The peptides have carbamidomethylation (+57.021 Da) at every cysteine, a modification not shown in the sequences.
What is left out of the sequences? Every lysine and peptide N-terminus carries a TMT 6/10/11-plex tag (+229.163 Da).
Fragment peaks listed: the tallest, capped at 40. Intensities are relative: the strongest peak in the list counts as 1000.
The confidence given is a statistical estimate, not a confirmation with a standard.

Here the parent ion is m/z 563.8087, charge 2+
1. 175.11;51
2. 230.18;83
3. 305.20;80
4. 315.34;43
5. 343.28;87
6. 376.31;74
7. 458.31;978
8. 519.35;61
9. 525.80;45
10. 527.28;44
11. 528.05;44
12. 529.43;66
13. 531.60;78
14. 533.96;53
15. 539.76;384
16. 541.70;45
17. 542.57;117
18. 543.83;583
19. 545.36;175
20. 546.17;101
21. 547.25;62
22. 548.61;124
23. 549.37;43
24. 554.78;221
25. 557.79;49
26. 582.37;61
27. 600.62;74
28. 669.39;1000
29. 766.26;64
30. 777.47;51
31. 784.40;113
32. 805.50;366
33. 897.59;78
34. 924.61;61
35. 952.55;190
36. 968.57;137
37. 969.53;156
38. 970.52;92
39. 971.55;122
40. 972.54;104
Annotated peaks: 175.11 is y1 +R, 582.37 is y4 +PYF, 669.39 is y5 +S, 784.40 is y6 +D, 343.28 is b1 +L, 458.31 is b2 +D, 545.36 is b3 +S, 805.50 is b5 +PY, 952.55 is b6 +F, 305.20 is y2-NH3, 527.28 is b3-H2O, 315.34 is a1, 777.47 is a5, 924.61 is a6, 554.78 is prec-H2O++
Sequence: LDSPYFR [very likely, 95%]
PTMs: only the fixed ones
Formula: C50[13C]4H80N11[15N]O14
Monoisotopic mass: 1125.6021 Da
Cleavages seen: 5 of 6
Protein: Fibrosin-1-like protein (FBRSL1, Q9HCM7)
Species: Homo sapiens
Observed mass: 1125.603 Da
Residues the ladder does not order: P4-Y5

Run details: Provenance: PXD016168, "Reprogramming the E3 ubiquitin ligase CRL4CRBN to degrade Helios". This one is from Homo sapiens. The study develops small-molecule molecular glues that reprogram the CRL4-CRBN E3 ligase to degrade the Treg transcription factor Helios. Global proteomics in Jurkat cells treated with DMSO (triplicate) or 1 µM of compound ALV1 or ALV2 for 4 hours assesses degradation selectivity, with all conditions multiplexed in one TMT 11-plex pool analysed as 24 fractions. Experimental condition: run type: fraction series; strain: Jurkat; material: cells; health: T-cell acute lymphoblastic leukemia cell line; time: 4 hours; tmt channels: vehicle (DMSO) x3, ALV1 1 µM, ALV2 1 µM; fraction: 17. The protein sample was treated with trypsin for digestion. Spectra from Orbitrap Fusion Lumos, fragmentation method CID. Low-resolution MS/MS; allow 0.5 m/z on fragment masses.